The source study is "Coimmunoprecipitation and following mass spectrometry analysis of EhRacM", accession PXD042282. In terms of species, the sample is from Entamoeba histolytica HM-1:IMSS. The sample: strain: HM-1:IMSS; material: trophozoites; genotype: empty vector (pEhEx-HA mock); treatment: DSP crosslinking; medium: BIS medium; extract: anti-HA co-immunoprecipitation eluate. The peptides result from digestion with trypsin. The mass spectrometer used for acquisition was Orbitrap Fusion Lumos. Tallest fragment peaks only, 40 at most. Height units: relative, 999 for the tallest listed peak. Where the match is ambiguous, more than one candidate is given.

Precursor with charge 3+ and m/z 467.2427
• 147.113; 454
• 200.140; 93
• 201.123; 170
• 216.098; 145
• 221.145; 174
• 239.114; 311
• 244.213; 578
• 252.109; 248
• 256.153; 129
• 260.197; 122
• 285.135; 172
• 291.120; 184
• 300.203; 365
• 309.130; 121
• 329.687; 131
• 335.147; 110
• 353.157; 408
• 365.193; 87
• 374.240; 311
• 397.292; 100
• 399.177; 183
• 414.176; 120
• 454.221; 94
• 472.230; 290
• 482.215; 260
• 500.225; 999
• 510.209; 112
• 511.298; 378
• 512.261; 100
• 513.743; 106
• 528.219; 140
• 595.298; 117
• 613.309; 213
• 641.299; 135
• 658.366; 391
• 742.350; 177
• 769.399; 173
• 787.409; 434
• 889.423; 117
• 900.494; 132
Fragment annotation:
- y1, 147.11
- y2, 260.20
- y3, 374.24
- y4, 511.30
- y4 2+, 256.15
- y5, 658.37
- y5 2+, 329.69
- y6, 787.41
- y7, 900.49
- b2, 239.11
- b3, 353.16
- b4, 500.23
- b5, 613.31
- b6, 742.35
- b7, 889.42
- b8 2+, 513.74
- y6-H2O, 769.40
- b3-H2O, 335.15
- b4-H2O, 482.22
- b5-H2O, 595.30
- a4, 472.23
- internal TN, 216.10
- internal HN, 252.11
- internal FH, 285.14
- internal HNL, 365.19
- internal FHN, 399.18
- internal EFH, 414.18
- internal FHNL, 512.26
- internal EFHN, 528.22
Assignment: HTNFLEFHNLK
Reliability: confident
Mods: none | Molecular formula: C65H94N18O17 | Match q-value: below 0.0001 | From protein: AP complex subunit sigma (EHI_009940, A0A8U0WPX6) | Organism: Entamoeba histolytica | Residues whose order the peaks leave open: H1-T2